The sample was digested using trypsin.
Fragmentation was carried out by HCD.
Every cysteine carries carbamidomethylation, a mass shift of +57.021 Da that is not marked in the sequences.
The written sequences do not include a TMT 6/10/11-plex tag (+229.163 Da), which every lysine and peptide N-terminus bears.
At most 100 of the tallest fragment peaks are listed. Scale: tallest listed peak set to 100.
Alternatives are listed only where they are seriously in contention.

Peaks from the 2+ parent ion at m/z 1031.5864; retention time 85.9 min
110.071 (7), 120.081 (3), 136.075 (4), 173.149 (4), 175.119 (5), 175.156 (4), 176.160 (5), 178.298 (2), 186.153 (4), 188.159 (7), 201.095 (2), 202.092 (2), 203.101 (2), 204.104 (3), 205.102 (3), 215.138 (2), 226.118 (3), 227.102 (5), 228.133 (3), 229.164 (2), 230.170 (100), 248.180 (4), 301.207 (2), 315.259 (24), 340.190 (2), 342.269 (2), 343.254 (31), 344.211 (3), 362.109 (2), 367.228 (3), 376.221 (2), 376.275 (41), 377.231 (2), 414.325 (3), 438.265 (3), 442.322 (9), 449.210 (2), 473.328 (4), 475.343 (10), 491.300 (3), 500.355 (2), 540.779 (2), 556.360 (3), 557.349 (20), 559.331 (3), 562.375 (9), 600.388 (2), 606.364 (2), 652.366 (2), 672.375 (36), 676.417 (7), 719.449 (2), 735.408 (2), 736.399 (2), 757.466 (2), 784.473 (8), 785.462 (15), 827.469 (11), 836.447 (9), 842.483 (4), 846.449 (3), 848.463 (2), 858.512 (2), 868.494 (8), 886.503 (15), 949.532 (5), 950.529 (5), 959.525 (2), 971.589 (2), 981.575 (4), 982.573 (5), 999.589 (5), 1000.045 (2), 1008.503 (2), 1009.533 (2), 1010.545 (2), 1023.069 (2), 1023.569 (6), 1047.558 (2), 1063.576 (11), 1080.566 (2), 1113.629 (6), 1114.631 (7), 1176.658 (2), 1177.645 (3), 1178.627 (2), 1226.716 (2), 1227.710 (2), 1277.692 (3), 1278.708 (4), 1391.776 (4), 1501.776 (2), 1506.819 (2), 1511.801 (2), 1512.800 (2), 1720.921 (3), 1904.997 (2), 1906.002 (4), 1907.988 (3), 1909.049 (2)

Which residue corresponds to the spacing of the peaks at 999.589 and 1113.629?
gap=114.040; residue=asparagine (N); residue mass=114.043

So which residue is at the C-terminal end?
Lysine, written K.

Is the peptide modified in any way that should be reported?
No reportable modification.

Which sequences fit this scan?
IVDDLTINLCNSVK (almost certain, 99%)

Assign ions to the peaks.
376.28 = y1 | 475.34 = y2 | 562.38 = y3 | 676.42 = y4 | 836.45 = y5 | 949.53 = y6 | 1063.58 = y7 | 1176.66 = y8 | 343.25 = b1 | 442.32 = b2 | 557.35 = b3 | 672.38 = b4 | 785.46 = b5 | 886.50 = b6 | 999.59 = b7 | 1113.63 = b8 | 1226.72 = b9 | 868.49 = b6-H2O | 981.58 = b7-H2O | 315.26 = a1 | 414.33 = a2 | 757.47 = a5 | 858.51 = a6 | 971.59 = a7 | 1023.07 = parent-NH3++ | 215.14 = int. LT | 228.13 = int. IN | 362.11 = int. CNS | 230.17 = tag ion | 950.53 = y6 isotope | 982.57 = b7-H2O isotope | 1114.63 = b8 isotope | 1227.71 = b9 isotope
Another precursor seems to contribute: NVLLDPQLVPGGGASEM(ox)AVAHALTEK [z=3] - 556.36 = b3 | 606.36 = y3 | 719.45 = y4 | 784.47 = b5